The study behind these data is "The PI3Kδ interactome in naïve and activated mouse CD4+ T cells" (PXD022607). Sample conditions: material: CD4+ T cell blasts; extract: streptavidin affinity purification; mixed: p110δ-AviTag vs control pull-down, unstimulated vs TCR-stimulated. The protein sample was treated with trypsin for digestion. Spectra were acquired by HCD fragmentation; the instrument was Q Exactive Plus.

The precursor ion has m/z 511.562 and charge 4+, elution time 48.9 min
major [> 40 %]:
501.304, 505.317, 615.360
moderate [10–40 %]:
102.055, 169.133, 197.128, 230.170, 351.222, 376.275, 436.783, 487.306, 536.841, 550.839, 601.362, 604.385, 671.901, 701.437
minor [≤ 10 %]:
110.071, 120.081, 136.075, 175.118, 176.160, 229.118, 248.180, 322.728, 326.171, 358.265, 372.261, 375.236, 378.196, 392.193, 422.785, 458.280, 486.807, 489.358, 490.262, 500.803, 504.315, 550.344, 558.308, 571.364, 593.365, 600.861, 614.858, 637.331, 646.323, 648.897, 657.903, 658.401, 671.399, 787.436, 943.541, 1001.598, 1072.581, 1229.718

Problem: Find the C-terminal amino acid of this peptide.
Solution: The residue is lysine (K).

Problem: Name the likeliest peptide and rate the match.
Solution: (tmt)-GK(tmt)VEEVELPVEK(tmt)
Confidence: 0.99

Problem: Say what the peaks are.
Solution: {"376.275": "y(1)", "505.317": "y(2)", "604.385": "y(3)", "701.437": "y(4)", "351.222": "y(4)(2+)", "322.728": "b(2)(2+)", "372.261": "b(3)(2+)", "436.783": "b(4)(2+)", "1001.598": "b(5)", "501.304": "b(5)(2+)", "550.839": "b(6)(2+)", "1229.718": "b(7)", "615.360": "b(7)(2+)", "671.901": "b(8)(2+)", "358.265": "y(1)-18", "487.306": "y(2)-18", "169.133": "int PV-28", "197.128": "int PV", "229.118": "int VE", "326.171": "int PVE", "102.055": "imm(E)", "230.170": "tag ion"}

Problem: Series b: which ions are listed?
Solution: b2, b3, b4, b5, b6, b7 and b8.

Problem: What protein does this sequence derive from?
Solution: Protein arginine N-methyltransferase 1 (Prmt1, Q9JIF0), residues 144 to 155 (not unique: other genes encoding it, 1).

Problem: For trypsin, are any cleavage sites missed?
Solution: 1, after K2.

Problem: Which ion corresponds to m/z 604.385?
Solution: m/z 604.385 represents y(3), namely the last 3 residues (VEK), charge 1+.